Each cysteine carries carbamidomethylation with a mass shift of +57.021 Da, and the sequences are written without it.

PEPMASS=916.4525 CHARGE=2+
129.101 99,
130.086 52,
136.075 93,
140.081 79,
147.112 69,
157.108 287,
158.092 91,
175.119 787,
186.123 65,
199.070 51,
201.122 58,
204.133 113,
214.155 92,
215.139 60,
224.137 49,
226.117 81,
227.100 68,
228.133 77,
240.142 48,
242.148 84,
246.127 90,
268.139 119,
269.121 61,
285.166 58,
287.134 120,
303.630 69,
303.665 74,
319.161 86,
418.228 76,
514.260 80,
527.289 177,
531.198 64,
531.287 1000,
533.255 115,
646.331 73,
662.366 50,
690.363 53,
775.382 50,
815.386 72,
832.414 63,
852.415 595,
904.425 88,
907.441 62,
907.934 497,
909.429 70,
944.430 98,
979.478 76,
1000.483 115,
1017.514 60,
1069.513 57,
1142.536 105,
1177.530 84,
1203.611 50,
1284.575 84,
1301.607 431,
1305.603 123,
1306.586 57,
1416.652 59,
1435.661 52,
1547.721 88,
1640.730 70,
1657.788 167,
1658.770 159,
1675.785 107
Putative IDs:
1. RQIEYYFSVDNLER (very high)
Mass error: +0.2 ppm | Cleavages seen: 8 of 13 | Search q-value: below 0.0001 | From protein: La-related protein 1 (LARP1, Q6PKG0) | Residues: 409-422
Peak labels:
129.101 99 = none,
130.086 52 = none,
136.075 93 = imm Y,
140.081 79 = none,
147.112 69 = none,
157.108 287 = y1-H2O,
158.092 91 = y1-NH3,
175.119 787 = y1,
186.123 65 = none,
199.070 51 = none,
201.122 58 = none,
204.133 113 = none,
214.155 92 = internal QI-CO,
215.139 60 = none,
224.137 49 = none,
226.117 81 = none,
227.100 68 = none,
228.133 77 = internal NL,
240.142 48 = none,
242.148 84 = internal QI,
246.127 90 = none,
268.139 119 = b2-NH3,
269.121 61 = none,
285.166 58 = b2,
287.134 120 = y2-NH3,
303.630 69 = none,
303.665 74 = none,
319.161 86 = none,
418.228 76 = none,
514.260 80 = y4-NH3,
527.289 177 = b4,
531.198 64 = none,
531.287 1000 = y4,
533.255 115 = none,
646.331 73 = none,
662.366 50 = none,
690.363 53 = b5,
775.382 50 = none,
815.386 72 = y7-NH3,
832.414 63 = y7,
852.415 595 = none,
904.425 88 = none,
907.441 62 = parent-H2O++,
907.934 497 = parent-NH3++,
909.429 70 = none,
944.430 98 = none,
979.478 76 = y8,
1000.483 115 = b7,
1017.514 60 = none,
1069.513 57 = b8-H2O,
1142.536 105 = y9,
1177.530 84 = none,
1203.611 50 = none,
1284.575 84 = b10-NH3,
1301.607 431 = b10,
1305.603 123 = y10,
1306.586 57 = none,
1416.652 59 = y11-H2O,
1435.661 52 = none,
1547.721 88 = y12,
1640.730 70 = b13-NH3,
1657.788 167 = b13,
1658.770 159 = y13-NH3,
1675.785 107 = y13

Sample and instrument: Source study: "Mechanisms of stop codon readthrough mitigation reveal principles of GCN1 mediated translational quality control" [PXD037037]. Organisms in this study: Caenorhabditis elegans and Homo sapiens. The enzyme used for digestion was trypsin. The measurements used Q Exactive HF as the mass spectrometer and HCD for fragmentation.